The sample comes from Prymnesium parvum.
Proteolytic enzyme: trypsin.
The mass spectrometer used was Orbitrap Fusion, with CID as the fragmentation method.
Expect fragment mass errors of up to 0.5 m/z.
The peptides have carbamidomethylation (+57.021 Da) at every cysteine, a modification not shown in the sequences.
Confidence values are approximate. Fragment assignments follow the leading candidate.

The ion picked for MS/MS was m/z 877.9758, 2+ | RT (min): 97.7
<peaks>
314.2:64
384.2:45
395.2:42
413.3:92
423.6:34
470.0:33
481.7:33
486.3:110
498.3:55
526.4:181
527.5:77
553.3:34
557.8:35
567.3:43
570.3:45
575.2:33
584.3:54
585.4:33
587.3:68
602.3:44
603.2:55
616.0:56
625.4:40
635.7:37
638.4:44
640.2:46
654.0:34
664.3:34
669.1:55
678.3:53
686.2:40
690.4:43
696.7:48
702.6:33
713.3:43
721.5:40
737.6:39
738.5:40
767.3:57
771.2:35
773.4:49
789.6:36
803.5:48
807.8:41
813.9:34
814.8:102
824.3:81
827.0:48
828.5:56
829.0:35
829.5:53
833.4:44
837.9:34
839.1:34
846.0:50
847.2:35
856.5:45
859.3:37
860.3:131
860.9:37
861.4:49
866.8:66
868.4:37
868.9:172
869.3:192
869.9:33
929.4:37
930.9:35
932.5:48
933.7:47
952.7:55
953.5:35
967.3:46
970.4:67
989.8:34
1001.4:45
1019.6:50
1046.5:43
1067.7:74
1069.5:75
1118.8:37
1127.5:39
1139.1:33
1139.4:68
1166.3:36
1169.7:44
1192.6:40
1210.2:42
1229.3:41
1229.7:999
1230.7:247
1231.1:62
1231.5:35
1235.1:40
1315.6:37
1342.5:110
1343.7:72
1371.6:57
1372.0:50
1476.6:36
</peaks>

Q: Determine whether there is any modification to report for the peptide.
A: No modification to report.

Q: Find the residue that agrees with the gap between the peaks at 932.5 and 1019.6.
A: The residue matching the gap of 87.1 is serine (S), residue mass 87.0.

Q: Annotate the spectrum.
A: 314.2: b3; 395.2: b4-18; 413.3: b4; 486.3: y4; 498.3: a5; 526.4: b5; 527.5: b5 isotope; 570.3: y5-17; 587.3: y5; 803.5: y7; 868.9: prec-18^2+; 932.5: y8; 952.7: b9; 953.5: b9 isotope; 1001.4: y9-18; 1019.6: y9; 1229.7: y11; 1230.7: y11 isotope; 1342.5: y12; 1343.7: y12 isotope

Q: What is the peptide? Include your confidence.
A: EALVLPLSETDTPTLR
Confidence: 0.99

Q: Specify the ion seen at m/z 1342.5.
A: The peak at m/z 1342.5 is y12: the last 12 residues (LPLSETDTPTLR), charge 1+.